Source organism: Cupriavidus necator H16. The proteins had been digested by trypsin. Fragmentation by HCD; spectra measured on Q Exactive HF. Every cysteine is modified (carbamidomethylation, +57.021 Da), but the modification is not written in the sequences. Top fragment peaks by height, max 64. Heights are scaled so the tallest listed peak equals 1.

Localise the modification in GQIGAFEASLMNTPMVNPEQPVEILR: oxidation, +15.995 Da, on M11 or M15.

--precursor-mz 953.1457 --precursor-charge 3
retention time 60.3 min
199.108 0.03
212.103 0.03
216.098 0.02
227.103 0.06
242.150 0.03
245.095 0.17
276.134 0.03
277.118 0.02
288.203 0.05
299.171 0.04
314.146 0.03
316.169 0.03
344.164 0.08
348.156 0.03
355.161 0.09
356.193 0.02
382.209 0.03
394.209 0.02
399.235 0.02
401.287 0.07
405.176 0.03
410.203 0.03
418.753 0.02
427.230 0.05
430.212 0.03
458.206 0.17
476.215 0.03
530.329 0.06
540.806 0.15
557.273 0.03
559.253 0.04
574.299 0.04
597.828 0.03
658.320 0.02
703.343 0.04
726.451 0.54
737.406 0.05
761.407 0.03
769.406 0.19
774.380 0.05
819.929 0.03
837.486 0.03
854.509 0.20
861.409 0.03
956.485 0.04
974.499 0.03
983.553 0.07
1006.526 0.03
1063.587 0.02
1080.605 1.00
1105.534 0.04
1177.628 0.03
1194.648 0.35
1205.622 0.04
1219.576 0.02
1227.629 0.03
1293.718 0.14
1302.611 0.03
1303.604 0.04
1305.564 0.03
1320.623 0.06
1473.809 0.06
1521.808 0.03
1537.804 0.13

The modification resides on M15; written in full, GQIGAFEASLMNTPM(ox)VNPEQPVEILR. Ion(s) y13^2 at 769.406, b13 at 1320.623 and y13 at 1537.804: match for M15, no match for M11.

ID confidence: almost certain
Fragment matches: {"int TP": 199.108, "int NP": 212.103, "int NT": 216.098, "int PE": 227.103, "int QI": 242.150, "int PM(ox)": 245.095, "int GAF": 276.134, "int FE": 277.118, "y2": 288.203, "b3": 299.171, "int PM(ox)V": 344.164, "int AFE": 348.156, "int PEQ": 355.161, "b4": 356.193, "a5": 399.235, "y3": 401.287, "int GAFE": 405.176, "b5-NH3": 410.203, "y7-H2O^2": 418.753, "b5": 427.230, "int PM(ox)VN": 458.206, "y4": 530.329, "y9^2": 540.806, "b6-NH3": 557.273, "b6": 574.299, "y10^2": 597.828, "b7": 703.343, "y6": 726.451, "y13-CH4SO^2": 737.406, "y13^2": 769.406, "b8": 774.380, "y14^2": 819.929, "y7-NH3": 837.486, "y7": 854.509, "b9": 861.409, "b10-H2O": 956.485, "b10": 974.499, "y8": 983.553, "y9-NH3": 1063.587, "y9": 1080.605, "b11": 1105.534, "y10-NH3": 1177.628, "y10": 1194.648, "b12": 1219.576, "y11": 1293.718, "b13-H2O": 1302.611, "b13-NH3": 1303.604, "b13": 1320.623, "y13-CH4SO": 1473.809, "y13": 1537.804}